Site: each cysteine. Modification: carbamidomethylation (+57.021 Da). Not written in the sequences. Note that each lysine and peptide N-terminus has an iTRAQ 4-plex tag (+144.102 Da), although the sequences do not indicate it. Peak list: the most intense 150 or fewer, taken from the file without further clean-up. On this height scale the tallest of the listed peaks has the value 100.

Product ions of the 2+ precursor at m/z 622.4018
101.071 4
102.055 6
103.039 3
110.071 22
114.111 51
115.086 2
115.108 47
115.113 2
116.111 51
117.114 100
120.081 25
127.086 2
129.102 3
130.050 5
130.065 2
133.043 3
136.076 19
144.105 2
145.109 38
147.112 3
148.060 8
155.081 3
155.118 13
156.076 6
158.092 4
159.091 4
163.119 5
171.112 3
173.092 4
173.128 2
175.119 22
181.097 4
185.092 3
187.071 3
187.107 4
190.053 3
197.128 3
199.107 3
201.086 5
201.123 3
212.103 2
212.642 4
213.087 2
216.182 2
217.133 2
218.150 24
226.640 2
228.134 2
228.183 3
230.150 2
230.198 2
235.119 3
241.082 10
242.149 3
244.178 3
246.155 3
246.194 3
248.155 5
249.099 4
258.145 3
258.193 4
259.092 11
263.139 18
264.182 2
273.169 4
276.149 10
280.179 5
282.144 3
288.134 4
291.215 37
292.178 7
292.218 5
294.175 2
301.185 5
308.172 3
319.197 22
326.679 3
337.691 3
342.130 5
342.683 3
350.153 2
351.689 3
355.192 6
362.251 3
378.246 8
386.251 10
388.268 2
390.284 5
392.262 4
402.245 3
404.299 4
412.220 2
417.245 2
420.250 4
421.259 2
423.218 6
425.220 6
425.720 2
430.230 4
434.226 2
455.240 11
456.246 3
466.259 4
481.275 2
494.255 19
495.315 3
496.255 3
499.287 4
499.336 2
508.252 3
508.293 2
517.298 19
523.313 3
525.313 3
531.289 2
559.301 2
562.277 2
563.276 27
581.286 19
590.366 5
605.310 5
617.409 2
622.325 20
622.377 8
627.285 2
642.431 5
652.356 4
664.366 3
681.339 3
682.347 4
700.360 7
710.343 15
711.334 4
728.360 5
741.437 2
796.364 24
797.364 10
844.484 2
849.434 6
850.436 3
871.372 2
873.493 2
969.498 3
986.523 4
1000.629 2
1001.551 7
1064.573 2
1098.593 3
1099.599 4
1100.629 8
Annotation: imm. Q = 101.071 | reporter = 114.111 | reporter = 115.108 | reporter = 115.113 | reporter = 116.111 | reporter = 117.114 | tag ion = 145.109 | a1 = 216.182 | b1 = 244.178 | y1 = 291.215 | y1 isotope = 292.218 | b3 = 386.251 | y2 = 390.284 | y6-NH3++ = 421.259 | b4 = 499.336 | y4 = 617.409 | b6 = 741.437 | y8 = 1000.629
Best candidate: VAALQNLVK
ID confidence: 90%
Calculated mass: 1242.7903 Da
Precursor error: -1.0 ppm
Backbone bonds with an ion: 7 of 8
Organism: Mus musculus
Residues the ladder does not order: none

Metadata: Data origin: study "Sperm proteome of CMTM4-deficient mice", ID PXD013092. The sample was prepared from Mus musculus. Recorded for this sample: material: sperm; itraq mix: Cmtm4 knockout and wild type. The digesting enzyme was trypsin. Run on Q Exactive.